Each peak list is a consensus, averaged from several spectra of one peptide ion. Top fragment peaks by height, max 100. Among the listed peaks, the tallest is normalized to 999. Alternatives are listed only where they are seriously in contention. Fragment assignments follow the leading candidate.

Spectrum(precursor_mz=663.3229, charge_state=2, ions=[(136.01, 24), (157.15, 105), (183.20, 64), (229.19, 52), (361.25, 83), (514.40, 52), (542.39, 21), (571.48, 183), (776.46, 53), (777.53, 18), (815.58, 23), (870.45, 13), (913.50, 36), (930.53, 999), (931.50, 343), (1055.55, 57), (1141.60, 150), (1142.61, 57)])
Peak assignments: 361.25: y2 +WR, 776.46: y5 +DYH, 930.53: y7 +PG, 1141.60: y9 +PN, 571.48: y9^2, 815.58: y6-H2O, 913.50: y7-NH3, 157.15: a2 or y1-H2O, 136.01: imm(Y), 777.53: y5 iso1, 931.50: y7 iso1, 1142.61: y9 iso1
Leading candidate: ALPNPGDYHWR (confidence 90%)
PTMs: none
Theoretical neutral mass: 1324.6313 Da
Explained intensity: 89%
Backbone bonds with an ion: 4 of 10
Stretches of unproven order: A1-L2, P3-N4, P5-G6, D7-H9, W10-R11

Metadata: Sample from Zea mays. Fragmentation: HCD. Fragment m/z values are accurate only to about 0.5.